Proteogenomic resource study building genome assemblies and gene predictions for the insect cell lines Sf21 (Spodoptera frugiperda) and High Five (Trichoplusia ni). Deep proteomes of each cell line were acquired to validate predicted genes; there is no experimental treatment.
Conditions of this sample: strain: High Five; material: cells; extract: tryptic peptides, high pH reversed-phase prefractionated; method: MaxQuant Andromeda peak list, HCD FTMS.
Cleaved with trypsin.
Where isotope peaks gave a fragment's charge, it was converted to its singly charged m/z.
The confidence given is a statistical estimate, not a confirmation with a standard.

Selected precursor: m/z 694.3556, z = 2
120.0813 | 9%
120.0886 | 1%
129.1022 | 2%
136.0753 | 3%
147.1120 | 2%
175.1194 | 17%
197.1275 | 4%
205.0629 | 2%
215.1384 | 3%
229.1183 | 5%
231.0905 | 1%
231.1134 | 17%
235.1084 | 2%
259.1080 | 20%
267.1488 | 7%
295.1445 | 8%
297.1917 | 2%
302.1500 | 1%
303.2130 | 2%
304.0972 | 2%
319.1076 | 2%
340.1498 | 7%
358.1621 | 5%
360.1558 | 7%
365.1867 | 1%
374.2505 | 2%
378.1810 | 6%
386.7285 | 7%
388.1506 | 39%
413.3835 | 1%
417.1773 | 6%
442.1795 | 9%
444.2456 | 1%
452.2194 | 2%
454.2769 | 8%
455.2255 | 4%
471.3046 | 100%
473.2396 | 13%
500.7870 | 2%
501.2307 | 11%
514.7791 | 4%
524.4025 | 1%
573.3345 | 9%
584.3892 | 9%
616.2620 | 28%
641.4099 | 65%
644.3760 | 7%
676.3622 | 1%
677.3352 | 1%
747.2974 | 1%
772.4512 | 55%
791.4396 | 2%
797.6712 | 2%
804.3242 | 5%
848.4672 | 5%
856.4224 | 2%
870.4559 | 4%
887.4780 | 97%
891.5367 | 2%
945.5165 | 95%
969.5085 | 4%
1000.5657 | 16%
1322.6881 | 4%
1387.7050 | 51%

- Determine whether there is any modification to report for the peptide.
  Yes, it bears cyclisation to pyroglutamate on the N-terminus.

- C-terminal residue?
  It is arginine (R).

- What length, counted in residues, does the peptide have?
  It has 12 residues.

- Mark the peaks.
  y1 +R 175.1194, y2 +K 303.2130, y3 +A 374.2505, y4 +P 471.3046, y5 +I 584.3892, y6 +G 641.4099, y7 +M 772.4512, y7++ 386.7285, y8 +D 887.4780, y8++ 444.2456, y9 +I 1000.5657, y9++ 500.7870, b2 +(pyro)-QF 259.1080, b3 +E 388.1506, b4 +I 501.2307, b5 +D 616.2620, b6 +M 747.2974, b7 +G 804.3242, y4-NH3 454.2769, y8-NH3 870.4559, a2 231.1134, a3 360.1558, a4 473.2396, p 1387.7050, int(ID) 229.1183, int(PAK) 297.1917, int(DMG) 304.0972, int(EID-H2O) 340.1498, int(EID) 358.1621, int(IDMG) 417.1773, imm(F) 120.0813

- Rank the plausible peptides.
  (pyro)-QFEIDMGIPAKR, confident